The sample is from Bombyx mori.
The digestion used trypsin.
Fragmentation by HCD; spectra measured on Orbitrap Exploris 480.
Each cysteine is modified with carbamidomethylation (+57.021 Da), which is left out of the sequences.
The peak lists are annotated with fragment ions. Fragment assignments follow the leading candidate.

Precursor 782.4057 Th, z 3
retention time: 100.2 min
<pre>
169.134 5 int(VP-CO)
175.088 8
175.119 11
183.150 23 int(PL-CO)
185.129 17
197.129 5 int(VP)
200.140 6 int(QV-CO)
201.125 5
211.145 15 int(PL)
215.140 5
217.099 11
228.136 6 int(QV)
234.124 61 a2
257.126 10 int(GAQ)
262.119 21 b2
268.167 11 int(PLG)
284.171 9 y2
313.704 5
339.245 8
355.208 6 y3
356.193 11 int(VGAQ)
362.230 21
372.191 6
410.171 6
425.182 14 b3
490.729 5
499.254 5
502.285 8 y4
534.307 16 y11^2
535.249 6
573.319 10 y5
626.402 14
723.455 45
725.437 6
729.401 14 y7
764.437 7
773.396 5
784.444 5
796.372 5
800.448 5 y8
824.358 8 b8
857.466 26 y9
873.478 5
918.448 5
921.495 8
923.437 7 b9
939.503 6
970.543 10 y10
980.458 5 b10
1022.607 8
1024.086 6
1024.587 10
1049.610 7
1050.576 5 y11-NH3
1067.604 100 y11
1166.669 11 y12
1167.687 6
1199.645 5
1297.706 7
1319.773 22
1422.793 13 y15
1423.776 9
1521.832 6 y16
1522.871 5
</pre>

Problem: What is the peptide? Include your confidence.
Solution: NFYGGN[+0.9840]GIVGAQVPLGAGVAFAHK, 0.90

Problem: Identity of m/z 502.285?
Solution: It is y4 at m/z 502.285: the last 4 residues (FAHK), charge 1+.

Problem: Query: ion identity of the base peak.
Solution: Ion: y11. m/z: 1067.604. Corresponds to the last 11 residues (PLGAGVAFAHK), charge 1+.